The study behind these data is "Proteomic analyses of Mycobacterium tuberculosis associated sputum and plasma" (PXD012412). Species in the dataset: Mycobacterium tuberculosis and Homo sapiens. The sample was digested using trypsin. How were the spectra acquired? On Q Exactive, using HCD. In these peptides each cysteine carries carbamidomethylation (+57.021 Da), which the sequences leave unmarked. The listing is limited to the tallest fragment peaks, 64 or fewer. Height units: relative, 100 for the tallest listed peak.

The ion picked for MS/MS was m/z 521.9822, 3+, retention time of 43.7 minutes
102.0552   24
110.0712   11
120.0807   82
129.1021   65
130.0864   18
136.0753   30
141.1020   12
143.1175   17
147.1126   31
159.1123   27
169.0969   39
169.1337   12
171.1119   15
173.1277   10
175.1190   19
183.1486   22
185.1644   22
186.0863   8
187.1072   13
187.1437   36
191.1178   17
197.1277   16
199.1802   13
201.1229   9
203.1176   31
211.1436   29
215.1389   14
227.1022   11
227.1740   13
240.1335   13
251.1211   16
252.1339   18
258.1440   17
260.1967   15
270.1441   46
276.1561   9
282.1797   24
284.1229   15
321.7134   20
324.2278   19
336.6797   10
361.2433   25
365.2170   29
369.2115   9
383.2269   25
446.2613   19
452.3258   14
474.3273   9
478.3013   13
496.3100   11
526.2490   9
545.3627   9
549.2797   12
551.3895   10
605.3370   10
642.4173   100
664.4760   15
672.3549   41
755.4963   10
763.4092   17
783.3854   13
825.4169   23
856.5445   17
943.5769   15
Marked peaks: y1 +K 147.1126; y2 +E 276.1561; y4 +GL 446.2613; y6 +PE 672.3549; y6^2 336.6797; b5 551.3895; b6 +L 664.4760; y1-H2O 129.1021; y1-NH3 130.0864; y2-H2O 258.1440; y7-H2O 783.3854; b3-NH3 324.2278; b4-NH3^2 211.1436; a2 185.1644; Imm-E 102.0552
ID: VIKPLLVEPEGLEK
Probability: 90%
Could also be: none
PTMs: none | Elemental formula: C73H126N16O21 | Mass error: -2.3 ppm | Bonds covered: 6 of 13 | Source protein: Alpha-2-macroglobulin (A2M, P01023) | Position in protein: 899-912 | Peptide ends: one end was not made by the enzyme | Residues whose order the peaks leave open: V1-L5, V7-E8, P9-E10, G11-L12